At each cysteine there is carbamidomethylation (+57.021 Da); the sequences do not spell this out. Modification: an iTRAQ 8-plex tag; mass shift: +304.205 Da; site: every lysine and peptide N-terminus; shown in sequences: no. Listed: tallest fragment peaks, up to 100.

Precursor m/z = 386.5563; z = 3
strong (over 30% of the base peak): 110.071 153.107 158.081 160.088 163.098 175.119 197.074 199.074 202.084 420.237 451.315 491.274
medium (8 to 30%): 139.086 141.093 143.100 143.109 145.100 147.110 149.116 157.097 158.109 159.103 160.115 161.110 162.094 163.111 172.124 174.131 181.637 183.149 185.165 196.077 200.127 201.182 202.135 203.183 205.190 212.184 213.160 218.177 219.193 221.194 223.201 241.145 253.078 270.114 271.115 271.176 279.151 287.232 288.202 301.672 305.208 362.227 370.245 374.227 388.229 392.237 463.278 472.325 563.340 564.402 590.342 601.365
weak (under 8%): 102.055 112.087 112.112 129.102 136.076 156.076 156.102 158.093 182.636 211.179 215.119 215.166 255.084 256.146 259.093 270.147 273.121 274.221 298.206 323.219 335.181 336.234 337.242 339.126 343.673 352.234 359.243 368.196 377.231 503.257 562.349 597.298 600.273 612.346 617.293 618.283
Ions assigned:
mz,ion
175.119,y1
288.202,y2
359.243,y3
472.325,y4
601.365,y5
420.237,b1
279.151,b2^2
343.673,b3^2
158.093,y1-17
271.176,y2-17
270.147,b2-18^2
392.237,a1
102.055,Imm-E
110.071,Imm-H
112.087,Imm-R-17
What it could be:
1. DHELALR (98%)
Chemical formula: C43[13C]7H84N15[15N]O15 | Theoretical neutral mass: 1156.6507 Da | Precursor mass error: -3.2 ppm | Protein: Myosin heavy chain 95F (C7M84_004924, A0A3R7N3Q3) | Organism: Penaeus vannamei | Measured neutral mass: 1156.647 Da

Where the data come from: Source species: Penaeus vannamei. Digestion protease: trypsin. Note that the instrument was Q Exactive HF.